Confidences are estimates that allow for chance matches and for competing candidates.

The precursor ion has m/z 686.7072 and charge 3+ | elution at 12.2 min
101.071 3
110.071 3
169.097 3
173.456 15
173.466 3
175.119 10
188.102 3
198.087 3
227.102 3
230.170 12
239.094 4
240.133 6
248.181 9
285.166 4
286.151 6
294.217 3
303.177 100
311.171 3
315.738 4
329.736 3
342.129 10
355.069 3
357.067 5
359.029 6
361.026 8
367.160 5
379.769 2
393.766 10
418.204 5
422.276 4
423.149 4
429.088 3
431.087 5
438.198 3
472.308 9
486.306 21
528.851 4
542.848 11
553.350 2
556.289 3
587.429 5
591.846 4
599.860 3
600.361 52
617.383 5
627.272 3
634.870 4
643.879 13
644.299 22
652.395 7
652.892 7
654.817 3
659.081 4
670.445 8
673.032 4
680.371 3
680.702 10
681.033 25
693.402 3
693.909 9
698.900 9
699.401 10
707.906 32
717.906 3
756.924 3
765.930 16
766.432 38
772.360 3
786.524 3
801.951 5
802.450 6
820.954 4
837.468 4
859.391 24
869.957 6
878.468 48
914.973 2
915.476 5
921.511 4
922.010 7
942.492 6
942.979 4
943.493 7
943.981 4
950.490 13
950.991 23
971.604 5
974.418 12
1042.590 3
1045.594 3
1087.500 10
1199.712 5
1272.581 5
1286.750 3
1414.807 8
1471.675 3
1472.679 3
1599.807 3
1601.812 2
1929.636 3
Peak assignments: 101.071 = Q immonium; 175.119 = y1; 227.102 = int(PE); 230.170 = cleaved tag; 285.166 = y2-18; 286.151 = y2-17; 294.217 = b1^2; 303.177 = y2; 329.736 = b2^2; 342.129 = int(PED); 393.766 = b3^2; 418.204 = y3; 422.276 = b4^2; 486.306 = b5^2; 542.848 = b6^2; 587.429 = b1; 591.846 = b7-17^2; 600.361 = b7^2; 627.272 = y5-17; 634.870 = b8-18^2; 643.879 = b8^2; 644.299 = y5; 680.702 = prec-18^3; 681.033 = prec-17^3; 698.900 = b9-18^2; 699.401 = b9-18^2 iso1; 707.906 = b9^2; 772.360 = y6; 786.524 = b3; 820.954 = b11^2; 859.391 = y7; 869.957 = b12-17^2; 878.468 = b12^2; 942.492 = b13^2; 971.604 = b5; 974.418 = y8; 1087.500 = y9; 1199.712 = b7; 1272.581 = y11; 1286.750 = b8; 1414.807 = b9; 1471.675 = y13; 1472.679 = y13 iso1
ID: [TMT6plex]-K[TMT6plex]AQGQLDSQPEDQR
Match confidence: 99%
Theoretical neutral mass: 2057.0907 Da
Precursor error: +4.4 ppm
Matched intensity: 62%
Bonds covered: 12 of 13
From protein: Pleckstrin homology-like domain family B member 3 (PHLDB3, Q6NSJ2)
Location: 199-212
Neutral mass: 2057.100 Da
Order not fixed by the main ion series: P10-E11

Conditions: The specimen is from Homo sapiens. Sample conditions: material: sperm from semen; clinical group: normal. The proteins underwent trypsin digestion. Instrument: Orbitrap Fusion, HCD.